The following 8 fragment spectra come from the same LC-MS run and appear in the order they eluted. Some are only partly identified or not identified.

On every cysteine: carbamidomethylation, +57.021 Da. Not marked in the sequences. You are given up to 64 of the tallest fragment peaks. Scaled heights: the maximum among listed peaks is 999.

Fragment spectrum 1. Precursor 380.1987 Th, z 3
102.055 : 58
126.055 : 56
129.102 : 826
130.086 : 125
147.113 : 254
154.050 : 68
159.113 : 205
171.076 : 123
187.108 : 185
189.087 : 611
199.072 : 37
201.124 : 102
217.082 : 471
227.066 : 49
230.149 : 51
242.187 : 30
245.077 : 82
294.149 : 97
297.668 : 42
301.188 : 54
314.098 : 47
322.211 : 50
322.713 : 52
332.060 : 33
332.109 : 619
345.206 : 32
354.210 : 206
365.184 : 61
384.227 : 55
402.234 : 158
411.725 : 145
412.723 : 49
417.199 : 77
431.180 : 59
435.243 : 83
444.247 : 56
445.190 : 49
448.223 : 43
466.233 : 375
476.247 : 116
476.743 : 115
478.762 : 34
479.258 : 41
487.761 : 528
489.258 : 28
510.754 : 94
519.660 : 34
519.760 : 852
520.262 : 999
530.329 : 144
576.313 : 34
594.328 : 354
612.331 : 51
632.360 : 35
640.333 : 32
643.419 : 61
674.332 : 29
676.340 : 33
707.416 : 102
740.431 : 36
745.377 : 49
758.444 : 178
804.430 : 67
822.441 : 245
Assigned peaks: y9 2+ isotope at 520.262, y9 2+ at 519.760, y1-H2O at 129.102, int. SED at 332.109, y9-CH4SO 2+ at 487.761, y4 at 466.233, y5 at 594.328, y1 at 147.113, y7 at 822.441, y6 2+ at 354.210, a2 at 159.113, b2 at 187.108, y7-CH4SO at 758.444, y4-CH4SO at 402.234, y7 2+ at 411.725, y5-CH4SO at 530.329, y1-NH3 at 130.086, y8 2+ at 476.247, y6 at 707.416, y2 at 294.149, y9-H2O 2+ at 510.754, y7-H2O at 804.430, y3 at 365.184, y6-CH4SO at 643.419, b4 at 431.180, E immonium at 102.055, y8-CH4SO 2+ at 444.247, y3-CH4SO at 301.188, y6-CH4SO 2+ isotope at 322.713, y2-CH4SO at 230.149, y6-CH4SO 2+ at 322.211, int. SEDI at 445.190, int. SED-H2O at 314.098, y4-H2O at 448.223, y5 2+ at 297.668, y5-H2O at 576.313, y6-H2O 2+ at 345.206
Candidate: VSEDIKTAM[Oxidation]K selected as M+1
Assignment confidence: 99%
Alternative assignments: -

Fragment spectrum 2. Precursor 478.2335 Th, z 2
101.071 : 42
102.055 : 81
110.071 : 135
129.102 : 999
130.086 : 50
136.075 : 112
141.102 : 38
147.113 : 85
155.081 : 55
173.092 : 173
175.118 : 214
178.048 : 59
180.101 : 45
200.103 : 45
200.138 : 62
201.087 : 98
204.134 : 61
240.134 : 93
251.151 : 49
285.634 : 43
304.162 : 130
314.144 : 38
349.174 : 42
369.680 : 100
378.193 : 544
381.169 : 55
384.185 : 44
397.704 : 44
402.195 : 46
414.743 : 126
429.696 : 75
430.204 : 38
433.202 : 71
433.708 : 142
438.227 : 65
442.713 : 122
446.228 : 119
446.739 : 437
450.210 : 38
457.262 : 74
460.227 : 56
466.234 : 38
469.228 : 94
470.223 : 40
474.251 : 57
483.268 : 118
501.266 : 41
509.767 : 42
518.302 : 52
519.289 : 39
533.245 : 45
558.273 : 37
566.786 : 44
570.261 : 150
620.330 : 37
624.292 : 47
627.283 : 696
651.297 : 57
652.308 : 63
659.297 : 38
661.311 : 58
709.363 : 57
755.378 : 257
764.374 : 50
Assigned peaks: y5 at 627.283, y6 2+ at 378.193, y6 at 755.378, y1 at 175.118, a2 at 173.092, y4 at 570.261, y7-H2O 2+ at 433.708, H immonium at 110.071, y2 at 304.162, y7 2+ at 442.713, y6-NH3 2+ at 369.680, b2 at 201.087, parent-H2O 2+ at 469.228, E immonium at 102.055, y3 at 433.202, b6 at 652.308, y4 2+ at 285.634, y5 2+ at 314.144
Candidate: AEKGHEER
Assignment confidence: 99%
Alternative assignments: -

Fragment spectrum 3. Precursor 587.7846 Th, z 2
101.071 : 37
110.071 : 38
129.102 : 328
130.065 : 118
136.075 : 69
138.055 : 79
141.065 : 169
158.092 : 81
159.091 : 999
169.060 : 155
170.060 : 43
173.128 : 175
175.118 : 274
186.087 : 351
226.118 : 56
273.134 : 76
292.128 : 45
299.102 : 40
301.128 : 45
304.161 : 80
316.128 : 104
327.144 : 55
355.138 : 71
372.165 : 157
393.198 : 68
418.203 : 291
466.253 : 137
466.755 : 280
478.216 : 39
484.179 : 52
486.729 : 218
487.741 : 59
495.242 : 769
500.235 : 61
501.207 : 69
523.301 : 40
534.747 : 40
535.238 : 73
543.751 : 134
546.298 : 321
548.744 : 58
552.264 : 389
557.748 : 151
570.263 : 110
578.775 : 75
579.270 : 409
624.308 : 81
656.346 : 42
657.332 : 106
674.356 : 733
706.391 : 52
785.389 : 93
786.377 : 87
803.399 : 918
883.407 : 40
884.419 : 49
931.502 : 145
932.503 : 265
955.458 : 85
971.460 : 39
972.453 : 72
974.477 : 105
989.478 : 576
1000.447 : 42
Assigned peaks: W immonium at 159.091, y6 at 803.399, y7 2+ at 495.242, y5 at 674.356, y7 at 989.478, parent-NH3 2+ at 579.270, y8 2+ at 552.264, b2 at 186.087, y4 at 546.298, y3 at 418.203, y1 at 175.118, y7-NH3 2+ at 486.729, b3 at 372.165, b2-NH3 at 169.060, y8-NH3 2+ at 543.751, y5-NH3 at 657.332, int. WE at 316.128, y6-H2O at 785.389, y6-NH3 at 786.377, a2 at 158.092, y2 at 304.161, int. NW-CO at 273.134, parent-H2O 2+ at 578.775, y7-NH3 at 972.453, b3-NH3 at 355.138, b4 at 501.207, y6-H2O 2+ at 393.198, b4-NH3 at 484.179, int. NW at 301.128, b8 at 1000.447, y5-H2O at 656.346, y7-H2O at 971.460, Q immonium at 101.071
Candidate: ANWEQKNER
Assignment confidence: 99%
Alternative assignments: -

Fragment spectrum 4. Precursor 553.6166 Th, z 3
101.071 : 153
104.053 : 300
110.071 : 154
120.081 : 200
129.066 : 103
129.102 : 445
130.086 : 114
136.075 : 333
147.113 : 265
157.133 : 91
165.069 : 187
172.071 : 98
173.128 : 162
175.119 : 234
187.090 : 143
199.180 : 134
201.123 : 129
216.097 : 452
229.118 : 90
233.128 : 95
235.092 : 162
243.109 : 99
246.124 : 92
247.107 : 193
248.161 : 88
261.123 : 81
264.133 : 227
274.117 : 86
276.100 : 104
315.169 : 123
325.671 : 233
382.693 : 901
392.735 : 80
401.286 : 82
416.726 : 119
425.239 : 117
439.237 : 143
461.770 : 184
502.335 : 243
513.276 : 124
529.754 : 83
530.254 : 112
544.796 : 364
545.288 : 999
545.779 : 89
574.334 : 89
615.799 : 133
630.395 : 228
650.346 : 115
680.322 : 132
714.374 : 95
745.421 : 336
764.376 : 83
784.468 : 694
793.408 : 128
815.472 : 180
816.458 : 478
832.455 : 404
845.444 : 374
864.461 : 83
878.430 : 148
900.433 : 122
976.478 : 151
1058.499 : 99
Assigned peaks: b2 at 216.097, M immonium at 104.053, y1 at 175.119, H immonium at 110.071, y12 2+ at 615.799, b3 at 315.169, y8 at 900.433, y4 at 530.254, y10 at 1058.499, y6 at 714.374, y10 2+ at 529.754
Candidate: TNVLTASAGEAIM[Oxidation]AHR selected as M+1
Assignment confidence: 85%
Alternative assignments: other - 15%

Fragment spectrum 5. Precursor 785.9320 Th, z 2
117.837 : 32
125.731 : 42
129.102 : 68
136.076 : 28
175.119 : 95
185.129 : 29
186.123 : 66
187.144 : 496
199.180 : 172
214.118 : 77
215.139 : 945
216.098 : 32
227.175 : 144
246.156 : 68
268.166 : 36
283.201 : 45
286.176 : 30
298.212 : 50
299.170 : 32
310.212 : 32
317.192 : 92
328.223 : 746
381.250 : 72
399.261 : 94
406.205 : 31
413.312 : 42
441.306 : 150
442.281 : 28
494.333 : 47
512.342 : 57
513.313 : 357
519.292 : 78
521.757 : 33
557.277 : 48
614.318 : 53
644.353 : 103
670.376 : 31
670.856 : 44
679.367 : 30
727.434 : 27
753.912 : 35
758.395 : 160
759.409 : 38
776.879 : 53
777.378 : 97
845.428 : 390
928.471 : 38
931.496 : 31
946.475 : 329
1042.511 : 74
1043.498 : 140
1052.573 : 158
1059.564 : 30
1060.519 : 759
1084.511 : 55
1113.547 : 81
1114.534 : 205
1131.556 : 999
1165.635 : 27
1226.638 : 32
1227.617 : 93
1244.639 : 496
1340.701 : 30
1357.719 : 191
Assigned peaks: no assignments
Candidate: unknown

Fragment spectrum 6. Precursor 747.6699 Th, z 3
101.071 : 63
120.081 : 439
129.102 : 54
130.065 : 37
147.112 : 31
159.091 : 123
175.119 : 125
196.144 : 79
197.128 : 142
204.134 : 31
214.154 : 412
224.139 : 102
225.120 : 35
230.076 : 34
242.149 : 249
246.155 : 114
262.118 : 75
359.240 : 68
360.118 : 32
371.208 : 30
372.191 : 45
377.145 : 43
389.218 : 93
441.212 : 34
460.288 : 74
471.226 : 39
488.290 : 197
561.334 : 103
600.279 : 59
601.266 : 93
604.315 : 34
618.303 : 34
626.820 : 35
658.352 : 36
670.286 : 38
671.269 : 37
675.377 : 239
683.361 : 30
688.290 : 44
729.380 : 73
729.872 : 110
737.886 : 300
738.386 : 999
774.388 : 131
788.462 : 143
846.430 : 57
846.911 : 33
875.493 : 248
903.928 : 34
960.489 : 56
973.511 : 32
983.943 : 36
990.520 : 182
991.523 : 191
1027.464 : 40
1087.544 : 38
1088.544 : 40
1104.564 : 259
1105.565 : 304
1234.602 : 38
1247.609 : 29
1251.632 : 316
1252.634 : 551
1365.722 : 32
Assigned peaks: F immonium at 120.081, y13 2+ at 774.388, y1 at 175.119, W immonium at 159.091, y15 2+ at 846.430, y8 at 960.489, y18 2+ at 1027.464, y17 2+ at 983.943, y16 2+ at 903.928, y5 at 604.315
Candidate: WSCDGSPEFTIENIDKADR selected as M+1
Assignment confidence: 90%
Alternative assignments: -

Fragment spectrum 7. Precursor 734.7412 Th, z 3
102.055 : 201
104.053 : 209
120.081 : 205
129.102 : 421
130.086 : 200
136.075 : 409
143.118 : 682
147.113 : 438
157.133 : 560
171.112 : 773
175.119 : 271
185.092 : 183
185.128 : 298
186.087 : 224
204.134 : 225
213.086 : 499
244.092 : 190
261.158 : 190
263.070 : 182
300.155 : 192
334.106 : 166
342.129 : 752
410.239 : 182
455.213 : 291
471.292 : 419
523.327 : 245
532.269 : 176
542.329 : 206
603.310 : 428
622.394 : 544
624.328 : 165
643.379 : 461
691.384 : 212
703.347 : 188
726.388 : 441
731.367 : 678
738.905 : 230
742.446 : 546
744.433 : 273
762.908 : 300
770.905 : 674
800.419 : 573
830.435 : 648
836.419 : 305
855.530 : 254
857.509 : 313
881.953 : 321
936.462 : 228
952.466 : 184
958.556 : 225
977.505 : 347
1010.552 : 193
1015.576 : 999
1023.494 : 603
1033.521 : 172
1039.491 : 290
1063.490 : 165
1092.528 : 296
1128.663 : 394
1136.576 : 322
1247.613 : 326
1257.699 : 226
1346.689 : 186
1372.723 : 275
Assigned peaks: a2 at 157.133, y7 at 742.446, y6 at 643.379, y1 at 147.113, y1-H2O at 129.102, y4 at 471.292, Y immonium at 136.075, b11 at 1247.613, b2 at 185.128, y8 at 855.530, y5 at 542.329, E immonium at 102.055, y1-NH3 at 130.086, int. EGL at 300.155, y2 at 261.158, b12 at 1346.689, b9 at 1033.521
Candidate: AIEEYKEGLVDVIVTAPINK selected as M+1
Assignment confidence: 99%
Alternative assignments: -

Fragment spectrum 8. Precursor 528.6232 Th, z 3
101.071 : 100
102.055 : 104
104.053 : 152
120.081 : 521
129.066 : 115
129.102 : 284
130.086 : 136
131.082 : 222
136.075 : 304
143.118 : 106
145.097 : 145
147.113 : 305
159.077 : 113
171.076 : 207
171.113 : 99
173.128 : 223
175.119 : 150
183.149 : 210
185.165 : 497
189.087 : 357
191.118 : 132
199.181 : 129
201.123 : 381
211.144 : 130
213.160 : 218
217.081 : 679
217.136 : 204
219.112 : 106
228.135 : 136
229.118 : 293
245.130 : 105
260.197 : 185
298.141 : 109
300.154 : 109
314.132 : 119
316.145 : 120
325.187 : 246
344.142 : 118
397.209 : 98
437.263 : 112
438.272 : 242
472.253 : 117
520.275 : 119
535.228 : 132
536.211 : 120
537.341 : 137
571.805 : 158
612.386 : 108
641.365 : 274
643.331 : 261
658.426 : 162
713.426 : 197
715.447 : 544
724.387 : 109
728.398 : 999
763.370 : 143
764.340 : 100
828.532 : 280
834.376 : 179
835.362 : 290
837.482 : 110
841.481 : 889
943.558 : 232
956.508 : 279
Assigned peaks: a2 at 185.165, y1 at 147.113, y1-H2O at 129.102, b2 at 213.160, y8 at 834.376, b5 at 537.341, y1-NH3 at 130.086, y5 at 535.228, y6-NH3 2+ at 316.145
Candidate: LVPINLVADICGNGK selected as M+1
Assignment confidence: 30%
Alternative assignments: LVPINLVADICGN[Deamidated]GK - 25%; other - 45%

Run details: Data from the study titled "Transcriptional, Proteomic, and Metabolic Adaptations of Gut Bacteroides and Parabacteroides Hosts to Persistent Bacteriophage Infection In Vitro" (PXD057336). The study asks how gut Bacteroides and Parabacteroides hosts adapt to persistent phage infection (crAss-like and other phages), allowing phage and host to coexist. Four phage-host pairs were serially co-cultured with phage, or without phage as controls, for 5 days in FAB medium, with 4 biological replicates each. Cell pellets and culture supernatants were collected at mid-log phase on day 5 for proteomics. Digest: trypsin. Fragment spectra were generated by HCD and measured on Orbitrap Exploris 480.